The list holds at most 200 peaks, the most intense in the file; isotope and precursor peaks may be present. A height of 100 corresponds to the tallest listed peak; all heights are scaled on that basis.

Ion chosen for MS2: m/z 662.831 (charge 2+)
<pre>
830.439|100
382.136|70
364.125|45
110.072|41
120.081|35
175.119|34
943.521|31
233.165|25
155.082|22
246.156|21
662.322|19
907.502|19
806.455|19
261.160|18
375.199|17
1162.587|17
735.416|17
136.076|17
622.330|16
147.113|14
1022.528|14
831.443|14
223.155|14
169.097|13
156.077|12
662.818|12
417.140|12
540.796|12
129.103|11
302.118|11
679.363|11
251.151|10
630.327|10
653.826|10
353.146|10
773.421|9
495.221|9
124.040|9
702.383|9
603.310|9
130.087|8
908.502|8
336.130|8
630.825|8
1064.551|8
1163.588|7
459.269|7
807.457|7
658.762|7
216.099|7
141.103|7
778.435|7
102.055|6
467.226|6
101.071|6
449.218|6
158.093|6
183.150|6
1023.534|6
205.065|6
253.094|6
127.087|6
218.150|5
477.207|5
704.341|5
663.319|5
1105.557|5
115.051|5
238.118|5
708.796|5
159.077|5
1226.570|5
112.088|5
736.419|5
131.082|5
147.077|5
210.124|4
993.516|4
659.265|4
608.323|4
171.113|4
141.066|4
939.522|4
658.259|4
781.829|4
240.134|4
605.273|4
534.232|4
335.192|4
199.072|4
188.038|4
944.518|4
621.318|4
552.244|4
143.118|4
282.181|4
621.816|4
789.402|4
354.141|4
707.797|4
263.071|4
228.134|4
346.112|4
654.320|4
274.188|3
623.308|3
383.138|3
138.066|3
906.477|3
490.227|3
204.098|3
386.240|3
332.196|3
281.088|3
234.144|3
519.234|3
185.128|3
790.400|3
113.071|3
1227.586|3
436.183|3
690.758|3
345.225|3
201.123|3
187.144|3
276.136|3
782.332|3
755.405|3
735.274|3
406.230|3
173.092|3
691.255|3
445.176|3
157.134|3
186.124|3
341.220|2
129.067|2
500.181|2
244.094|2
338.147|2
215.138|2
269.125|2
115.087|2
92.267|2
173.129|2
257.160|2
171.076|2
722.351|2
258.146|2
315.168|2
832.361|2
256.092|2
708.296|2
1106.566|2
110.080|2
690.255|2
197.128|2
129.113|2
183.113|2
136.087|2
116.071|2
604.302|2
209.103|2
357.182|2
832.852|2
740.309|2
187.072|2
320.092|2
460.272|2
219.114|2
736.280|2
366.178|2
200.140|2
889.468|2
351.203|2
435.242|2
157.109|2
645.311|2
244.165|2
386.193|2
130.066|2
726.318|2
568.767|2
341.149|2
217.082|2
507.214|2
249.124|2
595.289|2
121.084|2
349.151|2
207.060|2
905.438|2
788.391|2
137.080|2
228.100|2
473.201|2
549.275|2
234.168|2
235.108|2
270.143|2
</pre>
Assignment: EDHIGAVLDEAR [99%]
Calculated mass: 1323.6419 Da
Intensity explained: 41%
Bonds covered: 10 of 11
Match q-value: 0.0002
Organism: Caenorhabditis elegans
Order not shown by the fragments: E1-D2
Ions assigned:
101.071 → internal GA-CO
102.055 → a1+
110.072 → H immonium
112.088 → R-NH3 immonium
129.067 → internal GA
129.113 → R immonium
143.118 → internal IG-CO
157.109 → y1-H2O+
158.093 → y1-NH3+
171.113 → internal IG
175.119 → y1+
217.082 → a2+
223.155 → internal HI-CO
228.134 → internal GAV
246.156 → y2+
251.151 → internal HI
253.094 → internal DH
341.220 → internal IGAV
354.141 → a3+
364.125 → b3-H2O+
366.178 → internal DHI
375.199 → y3+
382.136 → b3+
383.138 → b3+ 13C
467.226 → a4+
473.201 → y4-NH3+
477.207 → b4-H2O+
490.227 → y4+
495.221 → b4+
534.232 → b5-H2O+
540.796 → y10++
552.244 → b5+
603.310 → y5+
605.273 → b6-H2O+
653.826 → p-H2O++
654.320 → p-NH3++
702.383 → y6+
704.341 → b7-H2O+
722.351 → b7+
755.405 → y7-H2O+
773.421 → y7+
830.439 → y8+
831.443 → y8+ 13C
943.521 → y9+
944.518 → y9+ 13C
Probably co-isolated: LFASQVATTATSK [z=2] - y1+ 147.113, y2+ 234.144, b2+ 261.160, b3+ 332.196, y3+ 335.192, y4+ 406.230, y6+ 608.323, y7+ 679.363, y8+ 778.435

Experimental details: Organisms in this study: Caenorhabditis elegans and Homo sapiens. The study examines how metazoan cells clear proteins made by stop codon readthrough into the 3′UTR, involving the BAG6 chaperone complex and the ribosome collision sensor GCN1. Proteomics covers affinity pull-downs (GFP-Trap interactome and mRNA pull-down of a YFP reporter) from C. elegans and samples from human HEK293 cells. Proteins were cut into peptides with trypsin. These are HCD spectra acquired on Q Exactive HF.